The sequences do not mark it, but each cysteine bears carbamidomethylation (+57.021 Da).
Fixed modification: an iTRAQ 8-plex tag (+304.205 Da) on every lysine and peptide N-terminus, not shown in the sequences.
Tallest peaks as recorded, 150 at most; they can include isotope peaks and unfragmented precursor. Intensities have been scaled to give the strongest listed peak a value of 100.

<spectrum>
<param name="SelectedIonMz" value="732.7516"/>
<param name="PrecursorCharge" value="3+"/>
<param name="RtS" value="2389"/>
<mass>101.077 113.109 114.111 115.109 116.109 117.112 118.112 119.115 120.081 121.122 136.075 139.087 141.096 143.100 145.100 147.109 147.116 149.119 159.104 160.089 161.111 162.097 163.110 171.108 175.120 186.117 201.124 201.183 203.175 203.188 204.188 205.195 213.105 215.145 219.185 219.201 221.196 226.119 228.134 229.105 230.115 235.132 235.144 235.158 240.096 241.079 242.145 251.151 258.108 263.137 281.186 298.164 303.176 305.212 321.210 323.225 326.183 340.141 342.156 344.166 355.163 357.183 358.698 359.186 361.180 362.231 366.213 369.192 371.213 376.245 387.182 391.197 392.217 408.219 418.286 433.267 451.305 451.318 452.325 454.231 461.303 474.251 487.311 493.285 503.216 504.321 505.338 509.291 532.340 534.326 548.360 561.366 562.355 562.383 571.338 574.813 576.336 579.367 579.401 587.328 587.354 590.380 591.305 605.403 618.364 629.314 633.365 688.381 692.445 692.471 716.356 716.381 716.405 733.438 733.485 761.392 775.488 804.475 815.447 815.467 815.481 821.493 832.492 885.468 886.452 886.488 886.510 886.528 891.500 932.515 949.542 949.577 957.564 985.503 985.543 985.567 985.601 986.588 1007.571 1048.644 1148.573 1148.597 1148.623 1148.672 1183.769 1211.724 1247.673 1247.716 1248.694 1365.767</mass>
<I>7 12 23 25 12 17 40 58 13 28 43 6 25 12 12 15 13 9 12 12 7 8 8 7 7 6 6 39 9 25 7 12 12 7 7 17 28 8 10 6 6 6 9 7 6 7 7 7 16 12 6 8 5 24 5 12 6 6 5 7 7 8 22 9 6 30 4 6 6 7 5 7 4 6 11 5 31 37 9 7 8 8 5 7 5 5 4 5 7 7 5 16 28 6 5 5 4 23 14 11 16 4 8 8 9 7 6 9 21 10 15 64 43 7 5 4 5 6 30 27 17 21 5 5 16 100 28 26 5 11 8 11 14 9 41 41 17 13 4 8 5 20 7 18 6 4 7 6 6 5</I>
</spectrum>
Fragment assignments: 451.318 is y1; 579.367 is y2; 692.471 is y3; 821.493 is y4; 949.577 is y5; 1048.644 is y6; 362.231 is b1; 587.354 is b3; 716.381 is b4; 815.447 is b5; 886.488 is b6; 985.567 is b7; 1148.623 is b8; 1247.673 is b9; 561.366 is y2-H2O; 562.355 is y2-NH3; 804.475 is y4-NH3; 932.515 is y5-NH3; 957.564 is a7; 391.197 is internal-YVQ; 454.231 is internal-PQEV; 136.075 is immonium Y; 305.212 is cleaved tag; 113.109 is tag reporter; 114.111 is tag reporter; 115.109 is tag reporter; 116.109 is tag reporter; 117.112 is tag reporter; 118.112 is tag reporter; 119.115 is tag reporter; 121.122 is tag reporter; 452.325 is y1 13C
Best hit: GPQEVAVYVQEIQK (almost certain)
Mods: only the fixed ones | Formula: C85[13C]14H162N24[15N]2O29 | Precursor mass error: -3.7 ppm | Intensity explained: 40% | Bond coverage: 12 of 13 | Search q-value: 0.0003 | From protein: Early endosome antigen 1 (Eea1, Q8BL66) | Residues: 279-292 | Organism: Mus musculus | Neutral mass: 2195.233 Da | Residues whose order the peaks leave open: P2-Q3

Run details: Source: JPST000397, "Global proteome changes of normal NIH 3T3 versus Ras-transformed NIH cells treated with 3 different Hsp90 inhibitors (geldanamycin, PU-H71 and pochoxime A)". In terms of species, the sample is from Mus musculus. The sample: material: cultured fibroblast cells; time: 24 h treatment; medium: DMEM with 10% fetal bovine serum; mixed in run: normal NIH-3T3 and Ras-transformed NIH-3T3 cells treated with vehicle (DMSO), geldanamycin, PU-H71 or pochoxime A. The protein sample was treated with trypsin for digestion. Spectrometer: TripleTOF 5600.